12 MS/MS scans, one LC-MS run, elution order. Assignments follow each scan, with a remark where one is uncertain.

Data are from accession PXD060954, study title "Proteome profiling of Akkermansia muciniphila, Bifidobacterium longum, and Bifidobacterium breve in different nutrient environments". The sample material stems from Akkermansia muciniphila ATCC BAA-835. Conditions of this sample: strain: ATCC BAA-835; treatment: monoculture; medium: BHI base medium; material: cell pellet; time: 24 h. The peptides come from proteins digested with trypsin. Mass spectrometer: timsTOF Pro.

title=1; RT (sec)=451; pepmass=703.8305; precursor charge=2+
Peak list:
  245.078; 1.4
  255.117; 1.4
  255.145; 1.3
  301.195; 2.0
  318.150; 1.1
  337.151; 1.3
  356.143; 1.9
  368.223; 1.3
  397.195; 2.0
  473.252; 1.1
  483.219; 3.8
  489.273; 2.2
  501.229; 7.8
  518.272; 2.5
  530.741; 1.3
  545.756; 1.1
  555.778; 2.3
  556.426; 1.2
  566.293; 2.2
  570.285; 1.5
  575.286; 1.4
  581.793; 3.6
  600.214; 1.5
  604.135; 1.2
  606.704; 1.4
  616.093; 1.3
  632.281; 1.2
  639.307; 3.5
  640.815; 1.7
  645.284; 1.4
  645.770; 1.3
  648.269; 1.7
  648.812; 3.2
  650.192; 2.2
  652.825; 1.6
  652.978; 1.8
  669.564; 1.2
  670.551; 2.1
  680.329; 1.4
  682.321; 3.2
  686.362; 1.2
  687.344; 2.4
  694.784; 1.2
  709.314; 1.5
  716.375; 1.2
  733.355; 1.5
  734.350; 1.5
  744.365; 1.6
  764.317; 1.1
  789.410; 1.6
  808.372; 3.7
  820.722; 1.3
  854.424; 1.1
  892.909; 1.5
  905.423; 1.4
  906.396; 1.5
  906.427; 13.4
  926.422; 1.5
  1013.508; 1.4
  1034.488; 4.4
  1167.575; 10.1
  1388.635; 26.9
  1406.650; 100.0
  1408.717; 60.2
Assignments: {"245.078": "b2", "255.145": "y2-NH3", "356.143": "b3-NH3", "483.219": "b5-H2O", "501.229": "b5", "581.793": "y11++", "639.307": "y12++", "680.329": "y6", "709.314": "b7-H2O", "906.427": "y8", "1034.488": "y10", "1406.650": "prec"}
Likeliest peptide: EDKGAPEYSGTPR
Certainty: 0.90

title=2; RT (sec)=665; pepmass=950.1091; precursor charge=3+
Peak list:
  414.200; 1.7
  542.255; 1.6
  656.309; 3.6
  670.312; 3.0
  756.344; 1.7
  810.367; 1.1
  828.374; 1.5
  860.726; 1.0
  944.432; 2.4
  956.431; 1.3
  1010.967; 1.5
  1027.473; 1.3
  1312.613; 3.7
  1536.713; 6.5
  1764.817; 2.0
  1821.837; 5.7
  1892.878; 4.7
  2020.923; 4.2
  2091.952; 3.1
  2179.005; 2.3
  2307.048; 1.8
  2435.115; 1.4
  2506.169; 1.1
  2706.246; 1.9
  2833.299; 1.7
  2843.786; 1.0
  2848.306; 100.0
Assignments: {"414.200": "b5", "542.255": "b6", "656.309": "y12++", "670.312": "b7", "810.367": "b9-H2O", "828.374": "b9", "944.432": "prec-NH3+++", "956.431": "b11", "1010.967": "y21++", "1027.473": "b12", "1312.613": "b15", "1536.713": "y15", "1764.817": "y17", "1821.837": "y18", "1892.878": "y19", "2020.923": "y21", "2091.952": "y22", "2179.005": "y23", "2307.048": "y24", "2435.115": "y25", "2506.169": "y26", "2706.246": "y28", "2848.306": "prec"}
Likeliest peptide: AAEAAQQSAGAAGPMPGAPAEEEPSDGPRK
Certainty: 0.90

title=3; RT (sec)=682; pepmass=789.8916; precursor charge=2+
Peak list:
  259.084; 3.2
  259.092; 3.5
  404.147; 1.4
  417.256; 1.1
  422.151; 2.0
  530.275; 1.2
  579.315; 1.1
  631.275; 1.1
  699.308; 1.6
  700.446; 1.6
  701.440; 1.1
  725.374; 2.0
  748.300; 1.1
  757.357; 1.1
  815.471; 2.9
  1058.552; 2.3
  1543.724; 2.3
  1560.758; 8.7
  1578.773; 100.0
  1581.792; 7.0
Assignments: {"259.092": "b2", "404.147": "b3-H2O", "417.256": "y3", "422.151": "b3", "579.315": "y10++", "631.275": "b5-H2O", "700.446": "y6", "725.374": "y12++", "815.471": "y7", "1058.552": "y9", "1578.773": "prec"}
Likeliest peptide: EEYVQDDVALNRK
Certainty: 0.90

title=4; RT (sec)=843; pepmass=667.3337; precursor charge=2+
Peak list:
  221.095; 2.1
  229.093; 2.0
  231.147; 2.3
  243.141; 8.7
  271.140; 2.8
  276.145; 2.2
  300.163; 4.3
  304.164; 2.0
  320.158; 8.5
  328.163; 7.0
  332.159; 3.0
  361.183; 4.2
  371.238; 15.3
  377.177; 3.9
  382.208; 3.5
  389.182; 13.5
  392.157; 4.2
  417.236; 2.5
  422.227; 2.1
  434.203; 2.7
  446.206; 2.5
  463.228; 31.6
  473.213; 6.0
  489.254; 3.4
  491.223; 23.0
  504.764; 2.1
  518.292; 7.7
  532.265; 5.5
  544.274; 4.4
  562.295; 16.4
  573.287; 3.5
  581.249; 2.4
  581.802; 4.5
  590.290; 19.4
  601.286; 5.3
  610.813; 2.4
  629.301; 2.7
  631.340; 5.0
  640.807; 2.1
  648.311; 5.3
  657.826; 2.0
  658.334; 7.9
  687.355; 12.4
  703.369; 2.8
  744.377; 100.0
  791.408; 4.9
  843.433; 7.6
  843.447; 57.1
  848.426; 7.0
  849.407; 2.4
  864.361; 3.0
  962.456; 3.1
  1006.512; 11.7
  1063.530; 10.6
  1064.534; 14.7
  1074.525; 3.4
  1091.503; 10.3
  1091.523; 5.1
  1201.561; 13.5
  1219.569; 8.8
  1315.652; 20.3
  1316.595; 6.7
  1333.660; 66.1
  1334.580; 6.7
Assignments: {"271.140": "b4", "300.163": "a5", "320.158": "int VGY", "328.163": "b5", "371.238": "y3", "377.177": "int GVGY", "422.227": "y8++", "463.228": "a6", "473.213": "b6-H2O", "491.223": "b6", "532.265": "y10++", "562.295": "a7", "573.287": "y11-NH3++", "581.802": "y11++", "590.290": "b7", "629.301": "b8-H2O", "658.334": "prec-H2O++", "687.355": "y6", "744.377": "y7", "843.447": "y8", "864.361": "b10", "1006.512": "y9", "1063.530": "y10", "1333.660": "prec"}
Likeliest peptide: GGGVGYVGGC(+57.02)VPVR
Certainty: 0.99
Likely also present: LQENGSWTIER/2 at m/z 666.83, with y4 518.292, y7 848.426, y9 1091.503, y10 1219.569

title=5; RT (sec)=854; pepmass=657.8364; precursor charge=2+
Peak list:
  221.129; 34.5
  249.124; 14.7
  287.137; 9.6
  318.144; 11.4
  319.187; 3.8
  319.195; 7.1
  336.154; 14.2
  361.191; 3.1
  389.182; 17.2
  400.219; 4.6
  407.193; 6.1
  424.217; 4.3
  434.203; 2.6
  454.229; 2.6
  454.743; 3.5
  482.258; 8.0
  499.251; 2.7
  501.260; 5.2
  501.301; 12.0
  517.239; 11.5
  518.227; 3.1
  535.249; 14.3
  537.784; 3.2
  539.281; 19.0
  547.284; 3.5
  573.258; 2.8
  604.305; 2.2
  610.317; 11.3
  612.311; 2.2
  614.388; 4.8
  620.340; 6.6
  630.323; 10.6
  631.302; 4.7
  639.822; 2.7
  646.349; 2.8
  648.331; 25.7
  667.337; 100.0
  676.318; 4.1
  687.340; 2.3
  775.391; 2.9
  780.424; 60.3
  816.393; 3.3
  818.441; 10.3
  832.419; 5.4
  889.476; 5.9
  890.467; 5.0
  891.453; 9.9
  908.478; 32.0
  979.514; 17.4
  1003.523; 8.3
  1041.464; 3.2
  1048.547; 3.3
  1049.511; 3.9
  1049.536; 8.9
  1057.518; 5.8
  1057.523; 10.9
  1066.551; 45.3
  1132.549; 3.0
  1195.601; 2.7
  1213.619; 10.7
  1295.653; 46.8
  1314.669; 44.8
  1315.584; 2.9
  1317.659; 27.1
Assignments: {"221.129": "a2", "249.124": "b2", "318.144": "b3-H2O", "319.195": "y3", "336.154": "b3", "389.182": "b4-H2O", "400.219": "int SAQL", "407.193": "b4", "434.203": "int FSAQ", "454.743": "y9++", "482.258": "y4", "517.239": "b5-H2O", "518.227": "b5-NH3", "535.249": "b5", "539.281": "y5", "610.317": "y6", "620.340": "a6", "630.323": "b6-H2O", "631.302": "b6-NH3", "648.331": "b6", "667.337": "y7", "687.340": "b7-H2O", "780.424": "y8", "816.393": "b9-NH3", "890.467": "y9-H2O", "891.453": "y9-NH3", "908.478": "y9", "979.514": "y10", "1048.547": "y11-H2O", "1049.511": "b11-H2O", "1049.536": "y11-NH3", "1066.551": "y11", "1195.601": "y12-H2O", "1213.619": "y12", "1314.669": "prec"}
Likeliest peptide: TFSAQLGAGYATK
Certainty: 0.99

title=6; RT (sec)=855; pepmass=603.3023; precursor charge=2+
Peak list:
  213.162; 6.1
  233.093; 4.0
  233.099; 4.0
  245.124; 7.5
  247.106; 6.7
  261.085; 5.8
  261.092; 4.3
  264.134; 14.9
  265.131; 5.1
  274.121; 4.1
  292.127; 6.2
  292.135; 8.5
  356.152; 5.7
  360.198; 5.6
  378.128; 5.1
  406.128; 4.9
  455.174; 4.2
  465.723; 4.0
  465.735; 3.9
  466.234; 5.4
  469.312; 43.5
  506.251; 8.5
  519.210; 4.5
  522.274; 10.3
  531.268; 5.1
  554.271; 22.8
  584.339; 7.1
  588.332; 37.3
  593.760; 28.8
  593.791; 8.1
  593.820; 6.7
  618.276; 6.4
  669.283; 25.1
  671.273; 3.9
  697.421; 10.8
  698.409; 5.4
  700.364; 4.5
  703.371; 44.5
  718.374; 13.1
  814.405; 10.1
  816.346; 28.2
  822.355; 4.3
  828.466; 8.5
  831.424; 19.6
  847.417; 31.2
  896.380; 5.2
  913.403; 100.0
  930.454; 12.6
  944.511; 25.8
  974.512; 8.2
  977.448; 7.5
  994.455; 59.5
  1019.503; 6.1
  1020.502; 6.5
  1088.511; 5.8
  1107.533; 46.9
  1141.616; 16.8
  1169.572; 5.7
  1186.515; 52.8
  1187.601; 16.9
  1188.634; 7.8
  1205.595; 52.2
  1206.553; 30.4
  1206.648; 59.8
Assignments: {"378.128": "b3", "469.312": "y4", "584.339": "y5", "697.421": "y6", "828.466": "y7"}
Likeliest peptide: DDFMLDPPKK
Certainty: 0.70
Not ruled out: anything else - 0.30
Likely also present: VLM(+15.99)EEPFTPK/2 at m/z 603.80, with b5 618.276, y6 718.374, y7 847.417, y8 994.455, y9 1107.533

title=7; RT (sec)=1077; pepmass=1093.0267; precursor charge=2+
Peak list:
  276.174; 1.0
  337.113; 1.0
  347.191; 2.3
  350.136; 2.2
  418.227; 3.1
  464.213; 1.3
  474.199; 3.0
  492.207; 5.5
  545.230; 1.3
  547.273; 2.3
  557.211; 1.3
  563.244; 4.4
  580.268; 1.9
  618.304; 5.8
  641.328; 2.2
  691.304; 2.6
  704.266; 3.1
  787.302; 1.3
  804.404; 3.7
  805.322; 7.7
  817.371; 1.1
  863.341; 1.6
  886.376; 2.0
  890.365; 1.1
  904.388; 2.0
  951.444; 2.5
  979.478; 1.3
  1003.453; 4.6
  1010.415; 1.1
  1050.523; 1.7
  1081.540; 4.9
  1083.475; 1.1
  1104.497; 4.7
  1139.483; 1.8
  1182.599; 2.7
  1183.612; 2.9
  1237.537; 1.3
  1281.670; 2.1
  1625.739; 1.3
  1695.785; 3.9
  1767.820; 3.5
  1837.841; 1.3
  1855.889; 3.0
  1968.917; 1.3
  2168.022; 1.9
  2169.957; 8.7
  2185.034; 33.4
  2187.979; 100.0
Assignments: {"641.328": "y5", "704.266": "b7", "787.302": "b8-H2O", "805.322": "b8", "886.376": "b9-H2O", "904.388": "b9", "1003.453": "b10", "1081.540": "y9", "1104.497": "b11", "1182.599": "y10", "1183.612": "y10 M+1", "1281.670": "y11", "1855.889": "y17", "2185.034": "prec"}
Likeliest peptide: SEISDGDTVVTPETITTYTR
Certainty: 0.90

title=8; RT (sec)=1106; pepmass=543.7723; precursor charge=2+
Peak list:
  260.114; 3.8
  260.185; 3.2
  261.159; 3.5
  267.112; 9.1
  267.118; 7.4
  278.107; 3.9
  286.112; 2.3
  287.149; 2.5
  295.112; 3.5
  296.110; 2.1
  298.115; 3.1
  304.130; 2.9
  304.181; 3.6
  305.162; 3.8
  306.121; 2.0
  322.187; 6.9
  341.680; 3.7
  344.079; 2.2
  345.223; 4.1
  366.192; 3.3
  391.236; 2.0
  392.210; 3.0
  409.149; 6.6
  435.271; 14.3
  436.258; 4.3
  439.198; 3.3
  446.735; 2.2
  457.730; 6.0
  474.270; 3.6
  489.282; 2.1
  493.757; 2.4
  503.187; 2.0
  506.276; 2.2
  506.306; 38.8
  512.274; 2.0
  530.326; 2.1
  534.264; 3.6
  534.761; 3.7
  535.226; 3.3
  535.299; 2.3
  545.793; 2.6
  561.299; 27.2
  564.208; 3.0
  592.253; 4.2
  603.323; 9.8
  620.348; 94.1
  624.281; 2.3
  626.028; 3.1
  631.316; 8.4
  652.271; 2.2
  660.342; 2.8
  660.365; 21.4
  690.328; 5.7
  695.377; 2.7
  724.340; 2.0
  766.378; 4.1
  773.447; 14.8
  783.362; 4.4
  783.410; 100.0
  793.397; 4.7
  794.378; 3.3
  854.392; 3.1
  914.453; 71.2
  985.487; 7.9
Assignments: {"261.159": "int LF", "295.112": "int MY", "304.130": "b3", "305.162": "y2-NH3", "322.187": "y2", "392.210": "y6++", "409.149": "int MYN", "435.271": "y3", "457.730": "y7++", "489.282": "y4-NH3", "506.306": "y4", "534.761": "prec-H2O++", "564.208": "b5-NH3", "603.323": "y5-NH3", "620.348": "y5", "624.281": "a6", "652.271": "b6", "766.378": "y6-NH3", "783.410": "y6", "914.453": "y7", "985.487": "y8"}
Likeliest peptide: TAMYNALFR
Certainty: 0.99

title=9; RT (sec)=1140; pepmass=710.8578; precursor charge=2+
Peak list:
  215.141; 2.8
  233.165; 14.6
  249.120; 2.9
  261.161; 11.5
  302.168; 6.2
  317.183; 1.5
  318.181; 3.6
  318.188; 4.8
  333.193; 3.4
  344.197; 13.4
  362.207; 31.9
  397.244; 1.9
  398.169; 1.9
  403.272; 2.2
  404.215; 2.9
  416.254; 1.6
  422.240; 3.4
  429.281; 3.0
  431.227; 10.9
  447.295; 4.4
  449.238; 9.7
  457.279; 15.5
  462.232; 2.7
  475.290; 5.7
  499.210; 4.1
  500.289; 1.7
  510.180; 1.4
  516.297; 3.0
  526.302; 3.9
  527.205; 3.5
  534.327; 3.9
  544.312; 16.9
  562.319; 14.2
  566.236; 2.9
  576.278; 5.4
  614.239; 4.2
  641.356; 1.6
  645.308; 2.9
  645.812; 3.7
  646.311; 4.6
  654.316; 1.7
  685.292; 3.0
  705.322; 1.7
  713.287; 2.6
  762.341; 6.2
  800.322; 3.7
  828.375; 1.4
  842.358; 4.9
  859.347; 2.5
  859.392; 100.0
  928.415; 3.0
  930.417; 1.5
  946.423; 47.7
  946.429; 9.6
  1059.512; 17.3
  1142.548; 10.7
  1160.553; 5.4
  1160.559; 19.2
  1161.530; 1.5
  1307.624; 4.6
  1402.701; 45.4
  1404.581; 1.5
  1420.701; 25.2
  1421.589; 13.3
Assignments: {"215.141": "int TL", "233.165": "a2", "261.161": "b2", "302.168": "int TLS", "333.193": "y2", "344.197": "b3-H2O", "362.207": "b3", "398.169": "int PGEN", "447.295": "a4", "449.238": "int FTLS", "457.279": "b4-H2O", "462.232": "y3", "475.290": "b4", "527.205": "int PGENE", "534.327": "a5", "544.312": "b5-H2O", "562.319": "b5", "576.278": "y4", "641.356": "b6-H2O", "645.308": "y11-H2O++", "645.812": "y11-NH3++", "646.311": "y11-NH3++ M+1", "654.316": "y11++", "705.322": "y5", "713.287": "int PGENEW", "762.341": "y6", "842.358": "y7-NH3", "859.392": "y7", "928.415": "y8-H2O", "946.429": "y8", "1059.512": "y9", "1142.548": "y10-H2O", "1160.559": "y10", "1307.624": "y11", "1420.701": "prec"}
Likeliest peptide: IFTLSPGENEWK
Certainty: 0.99

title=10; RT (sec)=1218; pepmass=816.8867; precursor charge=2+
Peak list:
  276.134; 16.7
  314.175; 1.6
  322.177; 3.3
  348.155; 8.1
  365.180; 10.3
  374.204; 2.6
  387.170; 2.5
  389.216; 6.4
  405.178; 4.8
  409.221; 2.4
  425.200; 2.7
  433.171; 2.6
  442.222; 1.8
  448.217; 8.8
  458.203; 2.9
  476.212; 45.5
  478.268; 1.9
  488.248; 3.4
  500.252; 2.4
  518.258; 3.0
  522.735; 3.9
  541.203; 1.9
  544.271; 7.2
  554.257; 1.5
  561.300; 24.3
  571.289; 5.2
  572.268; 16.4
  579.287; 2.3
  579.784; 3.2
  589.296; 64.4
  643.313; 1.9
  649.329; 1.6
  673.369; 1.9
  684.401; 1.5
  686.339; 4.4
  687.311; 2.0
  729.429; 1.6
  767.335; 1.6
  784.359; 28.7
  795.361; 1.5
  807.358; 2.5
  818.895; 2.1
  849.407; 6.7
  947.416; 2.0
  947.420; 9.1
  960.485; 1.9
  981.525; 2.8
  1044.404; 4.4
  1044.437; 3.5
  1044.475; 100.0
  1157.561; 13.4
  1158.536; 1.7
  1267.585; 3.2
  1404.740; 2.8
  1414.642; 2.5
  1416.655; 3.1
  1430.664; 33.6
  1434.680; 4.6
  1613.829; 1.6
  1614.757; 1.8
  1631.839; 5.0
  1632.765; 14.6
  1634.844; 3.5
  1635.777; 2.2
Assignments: {"276.134": "int FQ", "348.155": "b3", "374.204": "int LPY", "389.216": "int FQL", "405.178": "int EFQ", "409.221": "y3", "448.217": "a4", "458.203": "b4-H2O", "476.212": "b4", "518.258": "int EFQL", "522.735": "y8++", "561.300": "a5", "571.289": "b5-H2O", "572.268": "b5-NH3", "579.287": "y9++", "579.784": "y9++ M+1", "589.296": "b5", "643.313": "y10++", "686.339": "b6", "687.311": "y5", "767.335": "y6-NH3", "784.359": "y6", "849.407": "b7", "947.420": "y7", "1044.475": "y8", "1157.561": "y9", "1632.765": "prec"}
Likeliest peptide: AEFQLPYPDYYAR
Certainty: 0.99

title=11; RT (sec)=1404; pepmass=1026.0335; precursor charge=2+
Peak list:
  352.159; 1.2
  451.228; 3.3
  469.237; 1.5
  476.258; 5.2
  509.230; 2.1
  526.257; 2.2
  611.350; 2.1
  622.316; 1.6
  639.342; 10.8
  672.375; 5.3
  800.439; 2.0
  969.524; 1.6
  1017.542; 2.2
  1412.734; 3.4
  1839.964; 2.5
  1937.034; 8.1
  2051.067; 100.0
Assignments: {"352.159": "b4-H2O", "451.228": "b5-H2O", "469.237": "b5", "476.258": "y4", "509.230": "b6-NH3", "526.257": "b6", "611.350": "a7", "622.316": "b7-NH3", "639.342": "b7", "672.375": "y6", "800.439": "y7", "1412.734": "y13", "1839.964": "y18", "1937.034": "y19", "2051.067": "prec"}
Likeliest peptide: NPGTVGLPMEAALQPVPGFR
Certainty: 0.90

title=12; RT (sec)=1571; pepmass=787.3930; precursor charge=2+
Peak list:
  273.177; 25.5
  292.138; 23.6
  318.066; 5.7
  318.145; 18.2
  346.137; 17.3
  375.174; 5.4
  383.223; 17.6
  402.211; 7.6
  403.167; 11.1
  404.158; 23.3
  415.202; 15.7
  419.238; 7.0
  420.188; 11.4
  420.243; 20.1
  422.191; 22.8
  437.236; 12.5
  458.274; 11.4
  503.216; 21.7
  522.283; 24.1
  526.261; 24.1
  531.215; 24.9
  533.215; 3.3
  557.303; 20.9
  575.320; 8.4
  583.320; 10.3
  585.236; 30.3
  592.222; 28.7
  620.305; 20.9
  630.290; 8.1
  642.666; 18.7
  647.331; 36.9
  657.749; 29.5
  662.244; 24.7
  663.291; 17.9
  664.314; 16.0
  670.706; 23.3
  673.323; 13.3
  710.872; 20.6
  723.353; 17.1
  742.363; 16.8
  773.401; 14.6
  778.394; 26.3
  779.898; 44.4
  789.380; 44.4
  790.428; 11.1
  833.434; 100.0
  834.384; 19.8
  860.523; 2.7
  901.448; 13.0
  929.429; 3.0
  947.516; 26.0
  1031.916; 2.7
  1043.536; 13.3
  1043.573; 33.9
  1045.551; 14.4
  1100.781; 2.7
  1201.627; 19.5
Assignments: {"318.145": "a3", "346.137": "b3", "402.211": "y3-NH3", "403.167": "b4", "419.238": "y3", "420.188": "int YAGQ", "522.283": "y8++", "526.261": "int PLWE", "531.215": "b5", "723.353": "b7-H2O", "778.394": "prec-H2O++", "833.434": "y6", "1043.573": "y8"}
Likeliest peptide: (-17.03)-QYAGQPLWEVFPR
Certainty: 0.90